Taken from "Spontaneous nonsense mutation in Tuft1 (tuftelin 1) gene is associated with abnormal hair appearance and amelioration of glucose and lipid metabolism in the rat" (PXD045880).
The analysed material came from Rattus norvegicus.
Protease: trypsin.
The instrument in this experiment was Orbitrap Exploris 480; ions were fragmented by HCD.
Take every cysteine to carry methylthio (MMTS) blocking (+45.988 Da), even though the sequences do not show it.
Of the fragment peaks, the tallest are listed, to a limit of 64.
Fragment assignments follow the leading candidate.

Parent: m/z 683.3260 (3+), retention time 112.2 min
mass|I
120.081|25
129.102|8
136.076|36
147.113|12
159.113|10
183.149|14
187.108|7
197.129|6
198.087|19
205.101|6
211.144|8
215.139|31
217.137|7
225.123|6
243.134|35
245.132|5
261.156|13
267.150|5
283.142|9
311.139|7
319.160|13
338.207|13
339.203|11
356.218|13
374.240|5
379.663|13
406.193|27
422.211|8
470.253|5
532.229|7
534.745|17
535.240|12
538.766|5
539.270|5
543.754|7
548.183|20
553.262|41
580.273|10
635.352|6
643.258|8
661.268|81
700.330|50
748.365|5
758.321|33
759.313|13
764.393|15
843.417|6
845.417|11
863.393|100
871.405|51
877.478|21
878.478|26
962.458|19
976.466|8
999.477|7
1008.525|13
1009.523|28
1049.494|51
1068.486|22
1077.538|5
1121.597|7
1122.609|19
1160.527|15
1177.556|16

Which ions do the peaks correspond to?
147.113,y1 +K
319.160,y3 +GD
406.193,y4 +S
553.262,y5 +F
700.330,y6 +F
863.393,y7 +Y
962.458,y8 +V
1049.494,y9 +S
1177.556,y10 +Q
211.144,b2 +IP
532.229,b5 +ATC
661.268,b6 +E
758.321,b7 +P
871.405,b8 +I
129.102,y1-H2O
1160.527,y10-NH3
580.273,y10-H2O^2
643.258,b6-H2O
1068.486,b10-H2O
183.149,a2
159.113,int(SV-CO)
187.108,int(SV)
283.142,int(YF-CO)
311.139,int(YF)
339.203,int(PIQ)
548.183,int(PATCE)
120.081,immonium F
136.076,immonium Y

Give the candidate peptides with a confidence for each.
IPATCEPIQSVYFFSGDK - 98%
Probably co-isolated: ELLMLENFIGGK [z=2] - b2 243.134, y3 261.156, b3 356.218, y4 374.240, y6 635.352, y7 764.393, y8 877.478, y9 1008.525, y10 1121.597